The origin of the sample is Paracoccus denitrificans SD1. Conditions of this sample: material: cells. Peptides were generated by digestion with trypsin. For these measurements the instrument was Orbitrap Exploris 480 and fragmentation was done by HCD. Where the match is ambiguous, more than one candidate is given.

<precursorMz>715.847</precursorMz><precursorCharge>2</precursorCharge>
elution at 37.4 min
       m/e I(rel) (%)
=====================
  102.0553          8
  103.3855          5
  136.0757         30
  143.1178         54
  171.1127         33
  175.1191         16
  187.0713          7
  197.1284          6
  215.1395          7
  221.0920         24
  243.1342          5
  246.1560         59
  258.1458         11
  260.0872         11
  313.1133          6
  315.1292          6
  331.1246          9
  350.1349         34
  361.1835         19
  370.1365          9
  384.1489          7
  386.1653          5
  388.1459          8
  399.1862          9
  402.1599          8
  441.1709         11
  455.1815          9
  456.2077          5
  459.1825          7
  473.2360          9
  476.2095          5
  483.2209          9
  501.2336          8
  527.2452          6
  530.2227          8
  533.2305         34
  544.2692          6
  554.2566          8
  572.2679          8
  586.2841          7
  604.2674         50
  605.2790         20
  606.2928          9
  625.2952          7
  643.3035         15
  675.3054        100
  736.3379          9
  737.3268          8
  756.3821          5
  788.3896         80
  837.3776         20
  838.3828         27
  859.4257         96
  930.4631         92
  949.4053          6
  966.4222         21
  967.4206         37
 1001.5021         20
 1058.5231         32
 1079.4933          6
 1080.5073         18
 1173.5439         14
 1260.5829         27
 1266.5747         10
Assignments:
- 175.1191: y1+ +R
- 246.1560: y2+ +A
- 361.1835: y3+ +D
- 476.2095: y4+ +D
- 533.2305: y5+ +G
- 604.2674: y6+ +A
- 675.3054: y7+ +A
- 788.3896: y8+ +L
- 859.4257: y9+ +A
- 930.4631: y10+ +A
- 1001.5021: y11+ +A
- 1058.5231: y12+ +G
- 1173.5439: y13+ +D
- 1260.5829: y14+ +S
- 171.1127: b2+ +GI
- 258.1458: b3+ +S
- 501.2336: b6+ +DGA
- 572.2679: b7+ +A
- 643.3035: b8+ +A
- 756.3821: b9+ +L
- 459.1825: y4-NH3+
- 483.2209: b6-H2O+
- 554.2566: b7-H2O+
- 625.2952: b8-H2O+
- 143.1178: a2+
- 473.2360: a6+
- 544.2692: a7+
- 187.0713: internal DA
- 260.0872: internal SDG
- 315.1292: internal DGAA
- 331.1246: internal SDGA
Leading candidate: GISDGAAALAAGDDAR
Match probability: 99%
Monoisotopic mass: 1429.6797 Da
Matched intensity: 68%
Cleavages seen: 14 of 15
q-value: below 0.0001
Protein match: Peptidyl-tRNA hydrolase (pth, A1B1H5)
Protein positions: 163-178
Species: Paracoccus denitrificans
Precursor neutral mass: 1429.679 Da
Residues the ladder does not order: G1-I2